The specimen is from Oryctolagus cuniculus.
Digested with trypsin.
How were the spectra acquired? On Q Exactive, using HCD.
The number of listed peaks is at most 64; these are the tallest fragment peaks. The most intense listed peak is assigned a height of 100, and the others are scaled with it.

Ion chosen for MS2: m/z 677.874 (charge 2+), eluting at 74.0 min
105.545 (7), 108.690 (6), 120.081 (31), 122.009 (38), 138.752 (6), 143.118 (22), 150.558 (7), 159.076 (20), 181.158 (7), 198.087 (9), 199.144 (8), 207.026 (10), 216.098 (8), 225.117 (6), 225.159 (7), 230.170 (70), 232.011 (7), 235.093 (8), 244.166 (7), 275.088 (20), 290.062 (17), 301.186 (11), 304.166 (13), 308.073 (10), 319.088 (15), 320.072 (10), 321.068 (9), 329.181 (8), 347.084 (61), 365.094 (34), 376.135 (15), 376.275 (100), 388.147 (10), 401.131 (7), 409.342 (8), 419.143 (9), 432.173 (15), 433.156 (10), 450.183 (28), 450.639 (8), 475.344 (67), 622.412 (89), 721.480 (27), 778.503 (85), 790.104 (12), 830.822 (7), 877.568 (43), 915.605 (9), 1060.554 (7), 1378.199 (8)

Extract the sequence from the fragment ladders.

From precursor m/z 677.874 and charge 2+, the neutral mass comes to 1353.733 Da.

y-ion series, C-terminus onward, starting at 19.018 (water plus a proton):
y1 376.275: +357.257 = K(+229.16)
y2 475.344: +99.069 = V
y3 622.412: +147.068 = F
y4 721.480: +99.068 = V
y5 778.503: +57.023 = G
y6 877.568: +99.065 = V
Difference between MH+ and the last y ion: 477.17 = a gap (residues unknown)

b series | from N-terminus | start H+ (1.007):
b2 207.026: +206.019 = a gap (could be C(+45.99) + G, in either order)
b3 308.073: +101.047 = T
b4 365.094: +57.021 = G

From b 365.094, y 877.568 and the neutral mass: 113.09 = L/I

These singly charged ions give only part of the sequence: <206.019>TGLVGVFVK(+229.16). Read L as L or I.

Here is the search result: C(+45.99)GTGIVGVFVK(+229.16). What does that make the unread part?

- C(+45.99)G: calculated 206.018, observed 206.019
Calculated mass 1353.735 Da; observed 1353.733 Da.

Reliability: firm
Peaks accounted for: 376.275: y1; 475.344: y2; 622.412: y3; 721.480: y4; 778.503: y5; 877.568: y6; 207.026: b2; 308.073: b3; 365.094: b4; 290.062: b3-H2O; 347.084: b4-H2O; 122.009: a1; 159.076: int(GT); 198.087: int(GTG-H2O); 216.098: int(GTG); 304.166: int(GVF); 329.181: int(GTGI); 120.081: Imm-F; 230.170: intact tag